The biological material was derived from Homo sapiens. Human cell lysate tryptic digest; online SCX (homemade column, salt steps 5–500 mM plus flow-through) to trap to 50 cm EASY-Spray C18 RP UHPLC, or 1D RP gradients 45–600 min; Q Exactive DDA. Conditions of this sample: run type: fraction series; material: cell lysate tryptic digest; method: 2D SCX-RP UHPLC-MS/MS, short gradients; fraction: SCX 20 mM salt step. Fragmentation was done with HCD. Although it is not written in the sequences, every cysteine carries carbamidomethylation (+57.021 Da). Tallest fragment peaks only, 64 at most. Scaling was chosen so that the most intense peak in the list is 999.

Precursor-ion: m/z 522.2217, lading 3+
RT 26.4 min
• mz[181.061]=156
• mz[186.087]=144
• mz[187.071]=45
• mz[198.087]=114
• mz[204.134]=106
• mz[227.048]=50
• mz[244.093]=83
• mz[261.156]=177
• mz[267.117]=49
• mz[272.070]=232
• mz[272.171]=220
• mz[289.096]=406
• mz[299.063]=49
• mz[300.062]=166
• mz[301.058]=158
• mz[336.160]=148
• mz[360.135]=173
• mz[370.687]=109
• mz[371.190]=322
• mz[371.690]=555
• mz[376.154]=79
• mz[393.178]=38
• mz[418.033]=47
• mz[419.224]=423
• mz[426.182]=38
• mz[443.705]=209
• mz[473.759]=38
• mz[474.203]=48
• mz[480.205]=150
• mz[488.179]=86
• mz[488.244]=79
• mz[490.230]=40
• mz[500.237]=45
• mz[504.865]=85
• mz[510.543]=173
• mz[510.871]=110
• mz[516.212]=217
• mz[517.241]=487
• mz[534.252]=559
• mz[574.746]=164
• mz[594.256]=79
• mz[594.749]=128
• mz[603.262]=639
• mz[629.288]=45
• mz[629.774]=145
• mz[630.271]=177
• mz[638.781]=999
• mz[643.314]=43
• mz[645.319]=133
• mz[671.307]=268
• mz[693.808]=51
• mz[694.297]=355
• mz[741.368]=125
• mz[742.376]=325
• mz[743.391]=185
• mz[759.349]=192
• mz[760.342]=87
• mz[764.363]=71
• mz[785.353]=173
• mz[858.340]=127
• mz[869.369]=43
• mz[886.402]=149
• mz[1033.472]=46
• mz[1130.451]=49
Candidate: CQAGDFTNHN(deam)GTGGK (99%)
Modified residues: deamidation on N10
Monoisotopic mass: 1563.6372 Da
Mass error: +3.9 ppm
Intensity explained: 58%
Organism: Homo sapiens
Measured neutral mass: 1563.643 Da
Assigned peaks: {"204.13": "y2+", "244.09": "AGD internal", "261.16": "y3+", "272.07": "b2-NH3+", "289.10": "b2+", "336.16": "y7++", "360.14": "b3+", "393.18": "y8++", "419.22": "y5+", "443.71": "y9++", "517.24": "y10++", "534.25": "y6+", "574.75": "y11++", "594.26": "y12-H2O++", "594.75": "y12-NH3++", "603.26": "y12++", "629.77": "y13-H2O++", "630.27": "y13-NH3++", "638.78": "y13++", "671.31": "y7+", "693.81": "y14-H2O++", "694.30": "y14-NH3++", "785.35": "y8+", "869.37": "y9-NH3+", "886.40": "y9+", "1033.47": "y10+"}